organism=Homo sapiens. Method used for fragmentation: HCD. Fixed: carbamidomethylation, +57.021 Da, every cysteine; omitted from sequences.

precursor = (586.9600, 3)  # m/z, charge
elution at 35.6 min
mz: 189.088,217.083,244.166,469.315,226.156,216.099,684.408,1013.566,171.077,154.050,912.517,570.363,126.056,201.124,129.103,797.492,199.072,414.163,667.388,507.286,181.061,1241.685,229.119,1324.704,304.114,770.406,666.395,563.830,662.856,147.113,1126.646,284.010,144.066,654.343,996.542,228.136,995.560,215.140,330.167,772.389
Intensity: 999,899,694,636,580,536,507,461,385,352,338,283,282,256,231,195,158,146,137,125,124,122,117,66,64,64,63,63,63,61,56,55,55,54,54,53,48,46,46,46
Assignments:
  147.113 y_1+
  244.166 y_2+
  469.315 y_4+
  570.363 y_5+
  684.408 y_6+
  797.492 y_7+
  912.517 y_8+
  1013.566 y_9+
  507.286 y_9++
  1126.646 y_10+
  563.830 y_10++
  1241.685 y_11+
  129.103 y_1-H2O+
  226.156 y_2-H2O+
  666.395 y_6-H2O+
  995.560 y_9-H2O+
  996.542 y_9-NH3+
  144.066 a_1+
  189.088 TD-CO internal
  199.072 TD-H2O internal
  201.124 DI-CO internal
  215.140 IT internal
  216.099 SQ internal
  217.083 TD internal
  228.136 IN internal
  229.119 DI internal
  330.167 DIT internal
Candidate sequences:
* [Acetyl]-ESQMDITDINTPKPK (prob. 0.99)
Formula: C74H123N19O28S
Monoisotopic mass: 1757.8506 Da
Mass error: +4.3 ppm
Intensity explained: 81%
Bonds covered: 10 of 14
Species: Homo sapiens
Measured neutral mass: 1757.858 Da
Order taken from the database: E1-M4, P12-K13